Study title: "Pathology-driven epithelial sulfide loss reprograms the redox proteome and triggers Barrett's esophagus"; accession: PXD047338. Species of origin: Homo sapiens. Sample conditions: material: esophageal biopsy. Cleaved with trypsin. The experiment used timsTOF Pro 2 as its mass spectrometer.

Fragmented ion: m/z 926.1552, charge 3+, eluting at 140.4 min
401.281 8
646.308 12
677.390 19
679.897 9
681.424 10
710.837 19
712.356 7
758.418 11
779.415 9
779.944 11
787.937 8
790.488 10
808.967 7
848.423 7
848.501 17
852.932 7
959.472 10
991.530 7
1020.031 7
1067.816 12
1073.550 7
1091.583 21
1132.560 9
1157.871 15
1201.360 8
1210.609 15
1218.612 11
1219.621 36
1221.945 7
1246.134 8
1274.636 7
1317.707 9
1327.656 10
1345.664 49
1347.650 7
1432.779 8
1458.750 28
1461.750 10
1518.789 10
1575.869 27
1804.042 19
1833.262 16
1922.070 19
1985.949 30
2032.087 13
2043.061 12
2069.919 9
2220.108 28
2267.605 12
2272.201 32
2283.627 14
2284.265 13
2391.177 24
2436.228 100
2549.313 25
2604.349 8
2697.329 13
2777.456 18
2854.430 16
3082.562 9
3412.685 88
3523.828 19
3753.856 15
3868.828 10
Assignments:
401.281 y3
677.390 y5
790.488 y6
1219.621 y10
2436.228 y21
1218.612 y21++
2549.313 y22
1274.636 b11
1345.664 b12
1458.750 b13
779.415 b14++
1073.550 y9-NH3
1327.656 b12-H2O
ID: NLIYDNADNKLALVEENGIFELLR
Assignment confidence: 0.90
Next best: none
PTMs: none
Monoisotopic mass: 2775.4443 Da
Precursor mass error: -0.2 ppm
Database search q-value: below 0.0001
Protein match: Plakophilin-3 (PKP3, Q9Y446)
Location: 387-410
Species: Homo sapiens
Measured neutral mass: 2775.444 Da
Order not shown by the fragments: N1-L2, Y4-L11, E15-G18, F20-E21, L22-R24